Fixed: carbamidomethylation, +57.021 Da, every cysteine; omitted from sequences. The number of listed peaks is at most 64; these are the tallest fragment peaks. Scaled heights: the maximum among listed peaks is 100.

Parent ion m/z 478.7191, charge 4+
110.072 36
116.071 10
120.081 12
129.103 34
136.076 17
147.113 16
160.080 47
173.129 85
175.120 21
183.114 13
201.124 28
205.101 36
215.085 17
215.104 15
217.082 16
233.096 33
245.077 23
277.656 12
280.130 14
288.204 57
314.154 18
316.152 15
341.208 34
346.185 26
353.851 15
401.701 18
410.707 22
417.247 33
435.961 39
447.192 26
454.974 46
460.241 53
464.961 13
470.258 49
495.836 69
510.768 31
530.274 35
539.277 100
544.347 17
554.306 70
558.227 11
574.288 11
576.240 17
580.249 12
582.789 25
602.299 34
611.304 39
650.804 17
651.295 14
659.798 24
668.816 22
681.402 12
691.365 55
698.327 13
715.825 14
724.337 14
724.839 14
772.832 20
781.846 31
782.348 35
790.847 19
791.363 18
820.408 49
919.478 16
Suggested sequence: MTVDQ(deam)DGSGTVEHHELR - secure, 99%
PTMs: deamidation on Q5; Formula: C77H122N24O31S; Monoisotopic mass: 1910.8429 Da; Intensity explained: 68%; Source protein: Grancalcin (GCA, P28676); Position in protein: 129-145; Protein's organism: Homo sapiens; Neutral mass: 1910.847 Da; Residues the ladder does not order: M1-T2
Interpreted peaks:
110.072 → imm H
173.129 → int TV-CO
175.120 → y1
183.114 → int TV-H2O
201.124 → int TV
205.101 → a2
215.085 → b2-H2O
215.104 → int VD
217.082 → int DQ(deam)-CO
233.096 → b2
245.077 → int DQ(deam)
277.656 → y4++
288.204 → y2
314.154 → b3-H2O
316.152 → int TVD
346.185 → y5++
401.701 → y6-H2O++
410.707 → y6++
417.247 → y3
447.192 → b4
460.241 → y7++
510.768 → y8++
530.274 → y9-H2O++
539.277 → y9++
554.306 → y4
558.227 → b5-H2O
576.240 → b5
582.789 → y10++
602.299 → y11-H2O++
611.304 → y11++
668.816 → y12++
691.365 → y5
724.337 → y13-H2O++
724.839 → y13-H2O++ isotope
781.846 → y14-H2O++
782.348 → y14-H2O++ isotope
790.847 → y14++
820.408 → y6
919.478 → y7

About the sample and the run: Sample origin: Homo sapiens. Fragment ions were generated by HCD.